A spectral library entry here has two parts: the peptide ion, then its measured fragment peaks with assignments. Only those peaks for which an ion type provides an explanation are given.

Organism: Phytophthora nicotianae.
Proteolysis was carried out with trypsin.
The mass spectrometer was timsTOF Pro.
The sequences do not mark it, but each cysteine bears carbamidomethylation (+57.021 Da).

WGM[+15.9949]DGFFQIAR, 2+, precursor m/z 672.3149
* [359.2450:4] y3+
* [391.1430:2] b3+
* [487.3040:12] y4+
* [506.1720:5] b4+
* [563.1920:1] b5+
* [617.3500:2] y5-NH3+
* [634.3700:28] y5+
* [682.2680:1] a6+
* [710.2610:3] b6+
* [781.4460:12] y6+
* [838.4610:31] y7+
* [857.3310:3] b7+
* [953.4870:25] y8+
* [1036.5220:5] y9-CH4SO+
* [1081.4620:1] b9-NH3+
* [1093.5480:9] y10-CH4SO+
* [1157.5460:28] y10+
* [1343.6281:100] parent+
Probability correct: 99%

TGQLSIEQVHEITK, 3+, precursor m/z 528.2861
* [287.1350:5] b3+
* [363.7170:3] y6++
* [400.2170:3] b4+
* [490.2870:4] y4+
* [494.2350:3] internal EQVH
* [538.2890:3] b10-H2O++
* [548.8040:8] y9++
* [583.3130:3] b6-NH3+
* [627.3450:12] y5+
* [703.8790:6] y12-H2O++
* [711.3630:3] b7-H2O+
* [726.4250:8] y6+
* [732.4100:2] y13-H2O++
* [854.4820:12] y7+
* [983.5250:21] y8+
* [1166.6130:5] y10-NH3+
* [1183.6110:76] y10+
* [1296.7250:100] y11+
* [1406.7629:12] y12-H2O+
* [1407.7531:29] y12-NH3+
* [1424.7800:18] y12+
* [1464.7660:16] y13-NH3+
* [1481.7939:33] y13+
Probability correct: 99%

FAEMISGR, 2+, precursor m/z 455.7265
* [261.0900:2] internal EM
* [319.1730:9] y3+
* [348.1570:5] b3+
* [432.2580:22] y4+
* [479.1980:4] b4+
* [546.2740:2] y5-NH3+
* [563.2980:46] y5+
* [674.3300:10] y6-H2O+
* [692.3420:100] y6+
* [745.3620:5] y7-H2O+
* [763.3790:66] y7+
Probability correct: 99%

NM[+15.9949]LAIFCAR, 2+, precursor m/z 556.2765
* [262.0850:6] b2+
* [446.2030:7] b4+
* [492.2330:5] internal AIFC
* [536.2350:3] y4-NH3+
* [553.2600:43] y4+
* [666.3430:68] y5+
* [720.3420:5] y6-NH3+
* [737.3790:51] y6+
* [850.4650:100] y7+
Probability correct: 95%